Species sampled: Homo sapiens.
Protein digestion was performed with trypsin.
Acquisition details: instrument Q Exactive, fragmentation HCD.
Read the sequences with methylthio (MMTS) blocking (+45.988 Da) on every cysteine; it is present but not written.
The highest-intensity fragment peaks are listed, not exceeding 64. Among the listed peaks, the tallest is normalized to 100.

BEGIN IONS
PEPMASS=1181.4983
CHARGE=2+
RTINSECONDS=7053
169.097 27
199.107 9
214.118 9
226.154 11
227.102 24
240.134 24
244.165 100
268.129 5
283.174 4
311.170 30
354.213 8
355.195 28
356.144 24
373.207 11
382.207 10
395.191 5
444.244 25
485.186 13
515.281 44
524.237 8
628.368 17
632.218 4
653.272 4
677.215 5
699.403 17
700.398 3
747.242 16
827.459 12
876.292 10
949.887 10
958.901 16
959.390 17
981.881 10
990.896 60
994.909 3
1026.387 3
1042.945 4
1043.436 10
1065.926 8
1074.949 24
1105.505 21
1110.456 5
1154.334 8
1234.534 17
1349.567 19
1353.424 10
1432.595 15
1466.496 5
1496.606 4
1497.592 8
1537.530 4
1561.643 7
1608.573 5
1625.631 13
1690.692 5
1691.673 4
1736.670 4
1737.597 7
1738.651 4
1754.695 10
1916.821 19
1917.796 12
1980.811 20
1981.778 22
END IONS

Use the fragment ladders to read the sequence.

At charge 2+, a precursor m/z of 1181.4983 gives a neutral mass of 2360.982 Da.

From the C-terminus, the y series, with water plus one proton (19.018) as its origin:
y2 244.165: +225.147 = a mass that would fit K + P
y3 373.207: +129.042 = E
y4 444.244: +71.037 = A
y5 515.281: +71.037 = A
y6 628.368: +113.087 = L/I
y7 699.403: +71.035 = A
y8 827.459: +128.056 = Q
y10 1105.505: +278.046 = a mass that would fit C(+45.99) + E
y11 1234.534: +129.029 = E
y12 1349.567: +115.033 = D
y13 1496.606: +147.039 = M(+15.99)
y14 1625.631: +129.025 = E
Going from the last y ion to the whole peptide (MH+): 736.36 = residues left unassigned

b ions, from the N-terminus, starting at a proton (1.007):
b? 214.118: +213.111 = a mass that would fit G + R, or N + V
b? 311.170: +97.052 = P
b? 382.207: +71.037 = A

Between the cleavages of b 382.207 and y 1625.631, by the precursor mass: 355.16 = residues left unassigned

Sequence with mass gaps: (213.111 Da)PA(355.16 Da)EM[Oxidation]DE(278.046 Da)QALAAE(225.147 Da). L stands for leucine or isoleucine, which have the same mass.

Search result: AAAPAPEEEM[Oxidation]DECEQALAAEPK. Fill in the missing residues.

213.111: AAA, 213.111 by calculation
355.16: PEE, 355.138 by calculation
278.046: C[Methylthio]E, 278.039 by calculation
225.147: PK, 225.148 by calculation
Calculated mass 2360.981 Da; observed 2360.982 Da.

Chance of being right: 99%
Fragment assignments: [(244.165, "y2"), (990.896, "y17^2+"), (515.281, "y5"), (311.170, "b4"), (355.195, "y3-H2O"), (169.097, "internal AP"), (444.244, "y4"), (356.144, "internal PEE"), (240.134, "internal AAP"), (1074.949, "y19^2+"), (227.102, "internal PE"), (1105.505, "y10"), (1349.567, "y12"), (1234.534, "y11"), (628.368, "y6"), (699.403, "y7"), (958.901, "y17-CH4SO^2+"), (1625.631, "y14"), (485.186, "internal PEEE"), (827.459, "y8"), (226.154, "y2-H2O"), (373.207, "y3"), (981.881, "y17-H2O^2+"), (382.207, "b5"), (1754.695, "y15"), (214.118, "b3"), (199.107, "internal PE-CO"), (354.213, "a5"), (1065.926, "y19-H2O^2+"), (524.237, "internal PAPEE"), (1561.643, "y14-CH4SO"), (1690.692, "y15-CH4SO"), (395.191, "internal PAPE"), (1110.456, "y20^2+"), (653.272, "internal PAPEEE"), (283.174, "a4"), (1496.606, "y13"), (632.218, "internal PEEEM[Oxidation]"), (1736.670, "y15-H2O"), (1042.945, "y19-CH4SO^2+")]